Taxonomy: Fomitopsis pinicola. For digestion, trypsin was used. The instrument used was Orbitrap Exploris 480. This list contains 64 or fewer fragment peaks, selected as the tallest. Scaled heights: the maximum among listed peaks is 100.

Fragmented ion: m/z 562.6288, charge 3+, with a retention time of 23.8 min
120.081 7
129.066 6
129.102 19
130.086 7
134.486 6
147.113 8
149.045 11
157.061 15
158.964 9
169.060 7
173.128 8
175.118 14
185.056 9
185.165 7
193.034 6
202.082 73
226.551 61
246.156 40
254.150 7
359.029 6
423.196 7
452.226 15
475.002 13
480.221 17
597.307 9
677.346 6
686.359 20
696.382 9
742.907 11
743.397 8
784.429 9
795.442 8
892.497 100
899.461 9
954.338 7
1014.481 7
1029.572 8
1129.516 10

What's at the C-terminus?
That is arginine (R).

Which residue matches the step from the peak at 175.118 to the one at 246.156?
Between the peaks lies a gap of 71.038, matching alanine (A), for which the residue mass is 71.037.

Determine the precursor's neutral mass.
Take the m/z, subtract 1.00728, multiply what remains by 3, and you get 1684.865 Da.

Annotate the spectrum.
175.12 [y(1) +R] | 246.16 [y(2) +A] | 597.31 [y(5) +VHD] | 696.38 [y(6) +V] | 795.44 [y(7) +V] | 892.50 [y(8) +P] | 1029.57 [y(9) +H] | 686.36 [y(13)^2] | 742.91 [y(14)^2 +I] | 202.08 [b(2) +SN] | 677.35 [y(13)-18^2] | 185.06 [b(2)-17] | 423.20 [internal-VDAH]

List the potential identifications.
SNIGVDAHPVVVHDAR
Posterior probability: 0.99
Close rivals: none found

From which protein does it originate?
Methyltransferase (FOMPIDRAFT_152766, S8DIJ4, Fomitopsis schrenkii), residues 43 to 58.

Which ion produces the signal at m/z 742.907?
m/z 742.907 represents y(14)^2, namely the last 14 residues (IGVDAHPVVVHDAR), charge 2+.

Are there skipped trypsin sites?
None were missed.